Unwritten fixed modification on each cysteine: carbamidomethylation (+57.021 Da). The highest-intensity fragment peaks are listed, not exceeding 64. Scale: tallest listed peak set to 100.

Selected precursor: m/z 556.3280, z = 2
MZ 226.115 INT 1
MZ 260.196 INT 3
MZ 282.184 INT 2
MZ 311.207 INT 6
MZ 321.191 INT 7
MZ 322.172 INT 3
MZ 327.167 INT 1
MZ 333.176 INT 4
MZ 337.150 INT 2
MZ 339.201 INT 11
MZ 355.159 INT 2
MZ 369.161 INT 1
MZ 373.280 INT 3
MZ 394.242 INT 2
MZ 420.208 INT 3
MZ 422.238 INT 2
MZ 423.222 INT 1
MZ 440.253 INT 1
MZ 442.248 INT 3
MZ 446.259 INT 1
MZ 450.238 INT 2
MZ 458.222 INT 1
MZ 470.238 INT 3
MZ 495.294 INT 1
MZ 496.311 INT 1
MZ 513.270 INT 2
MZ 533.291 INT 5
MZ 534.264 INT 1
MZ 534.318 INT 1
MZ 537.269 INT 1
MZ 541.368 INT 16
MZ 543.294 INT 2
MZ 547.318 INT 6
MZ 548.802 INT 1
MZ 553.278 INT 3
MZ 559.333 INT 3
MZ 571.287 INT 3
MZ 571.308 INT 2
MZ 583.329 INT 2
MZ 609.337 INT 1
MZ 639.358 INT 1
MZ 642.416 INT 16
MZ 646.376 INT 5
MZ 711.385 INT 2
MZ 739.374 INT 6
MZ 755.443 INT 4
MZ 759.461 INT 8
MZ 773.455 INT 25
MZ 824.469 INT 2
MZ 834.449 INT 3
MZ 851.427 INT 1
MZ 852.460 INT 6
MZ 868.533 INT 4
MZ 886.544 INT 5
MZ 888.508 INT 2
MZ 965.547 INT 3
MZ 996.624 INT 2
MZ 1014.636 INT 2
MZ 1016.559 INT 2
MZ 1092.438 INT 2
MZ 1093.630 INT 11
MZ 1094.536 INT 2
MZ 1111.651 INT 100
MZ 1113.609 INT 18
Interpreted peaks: 260.196 y2 | 373.280 y3 | 541.368 y5 | 642.416 y6 | 773.455 y7 | 886.544 y8 | 1014.636 y9 | 226.115 b2 | 339.201 b3 | 470.238 b4 | 571.287 b5 | 739.374 b7 | 852.460 b8 | 965.547 b9 | 755.443 y7-H2O | 868.533 y8-H2O | 996.624 y9-H2O | 321.191 b3-H2O | 322.172 b3-NH3 | 553.278 b5-H2O | 834.449 b8-H2O | 311.207 a3 | 442.248 a4 | 543.294 a5 | 711.385 a7 | 824.469 a8 | 547.318 precursor-H2O++ | 1111.651 precursor
Interpretation: D[-18.0106]KLMTPALLK (90%)
Error: -5.1 ppm | Intensity explained: 71% | Cleavages seen: 8 of 9 | Species: Akkermansia muciniphila | Order taken from the database: P6-A7

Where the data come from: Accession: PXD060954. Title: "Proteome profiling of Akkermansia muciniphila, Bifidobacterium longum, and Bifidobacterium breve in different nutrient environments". Sample source (organism): Akkermansia muciniphila ATCC BAA-835. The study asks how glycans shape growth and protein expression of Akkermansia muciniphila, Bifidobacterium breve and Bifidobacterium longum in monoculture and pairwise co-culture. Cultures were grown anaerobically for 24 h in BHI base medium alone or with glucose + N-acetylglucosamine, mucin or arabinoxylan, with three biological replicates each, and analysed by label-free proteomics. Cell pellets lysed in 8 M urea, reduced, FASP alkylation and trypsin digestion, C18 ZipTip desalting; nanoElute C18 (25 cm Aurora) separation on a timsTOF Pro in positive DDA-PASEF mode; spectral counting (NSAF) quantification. Cleavage enzyme: trypsin. The peptides were measured on timsTOF Pro.